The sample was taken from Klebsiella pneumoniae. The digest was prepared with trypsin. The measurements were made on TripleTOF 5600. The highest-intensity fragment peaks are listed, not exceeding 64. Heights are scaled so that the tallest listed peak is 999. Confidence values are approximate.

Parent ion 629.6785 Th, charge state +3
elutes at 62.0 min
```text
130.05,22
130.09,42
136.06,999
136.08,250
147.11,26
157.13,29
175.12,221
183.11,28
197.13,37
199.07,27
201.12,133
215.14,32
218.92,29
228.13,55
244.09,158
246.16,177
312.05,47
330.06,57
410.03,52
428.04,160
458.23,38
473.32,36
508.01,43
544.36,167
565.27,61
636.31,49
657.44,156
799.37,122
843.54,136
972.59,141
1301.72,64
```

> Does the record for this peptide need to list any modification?
No, none to report.

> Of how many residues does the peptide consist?
18 residues long.

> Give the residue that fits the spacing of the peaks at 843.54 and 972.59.
A difference of 129.05 is observed; it matches glutamate (E), residue mass 129.04.

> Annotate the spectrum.
y(1)	175.12
y(4)	473.32
y(5)	544.36
y(6)	657.44
y(8)	843.54
y(9)	972.59
b(3)	244.09
b(5)	458.23

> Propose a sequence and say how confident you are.
#1 AGDLTQSEIESVIAAVKR, 0.99

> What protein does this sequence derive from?
Protein of uncharacterized function (DUF1451) (NCTC9645_03756, A0A2X3DFL9), residues 41 to 58 (shared; other genes: 15).

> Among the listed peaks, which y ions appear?
y1, y4, y5, y6, y8 and y9.

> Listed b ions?
b3 and b5.

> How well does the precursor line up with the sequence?
Against the calculated m/z of 629.6776, the error is +1.5 ppm.